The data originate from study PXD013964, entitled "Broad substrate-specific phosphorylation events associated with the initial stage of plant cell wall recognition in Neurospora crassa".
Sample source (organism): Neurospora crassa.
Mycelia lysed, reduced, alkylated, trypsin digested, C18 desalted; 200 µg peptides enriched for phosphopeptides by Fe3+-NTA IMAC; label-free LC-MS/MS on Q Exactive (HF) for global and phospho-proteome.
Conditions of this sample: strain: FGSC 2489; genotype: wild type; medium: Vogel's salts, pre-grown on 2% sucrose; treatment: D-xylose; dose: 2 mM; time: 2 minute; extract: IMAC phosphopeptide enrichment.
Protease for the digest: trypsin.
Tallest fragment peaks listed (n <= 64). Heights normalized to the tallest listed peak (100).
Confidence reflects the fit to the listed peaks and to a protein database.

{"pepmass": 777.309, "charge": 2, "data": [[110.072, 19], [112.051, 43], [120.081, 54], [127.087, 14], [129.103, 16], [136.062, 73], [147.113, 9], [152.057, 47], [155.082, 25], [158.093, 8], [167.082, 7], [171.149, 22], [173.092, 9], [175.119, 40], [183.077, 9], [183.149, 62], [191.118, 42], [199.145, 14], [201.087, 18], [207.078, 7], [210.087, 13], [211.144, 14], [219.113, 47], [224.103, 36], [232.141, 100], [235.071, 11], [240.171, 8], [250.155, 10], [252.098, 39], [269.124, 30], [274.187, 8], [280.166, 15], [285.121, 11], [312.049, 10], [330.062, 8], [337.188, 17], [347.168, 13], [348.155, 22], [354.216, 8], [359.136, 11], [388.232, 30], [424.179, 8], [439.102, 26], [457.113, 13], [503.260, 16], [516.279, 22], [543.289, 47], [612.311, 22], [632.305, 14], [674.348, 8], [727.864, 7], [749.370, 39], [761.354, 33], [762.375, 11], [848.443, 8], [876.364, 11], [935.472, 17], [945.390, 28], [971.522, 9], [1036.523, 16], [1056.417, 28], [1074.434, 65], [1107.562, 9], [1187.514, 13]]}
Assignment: NGPIES(+79.97)DEEDNVR (99%)
Chemical formula: C58H93N18O30P; Calculated mass: 1552.6043 Da; Intensity explained: 23%; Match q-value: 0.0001; Neutral mass: 1552.603 Da; Stretches of unproven order: N1-P3, I4-S6
Peaks accounted for: 175.119 [y1]; 274.187 [y2]; 388.232 [y3]; 503.260 [y4]; 632.305 [y5]; 761.354 [y6]; 876.364 [y7]; 269.124 [b3]; 158.093 [y1-17]; 945.390 [y8-98]; 1074.434 [y9-98]; 1187.514 [y10-98]; 252.098 [b3-17]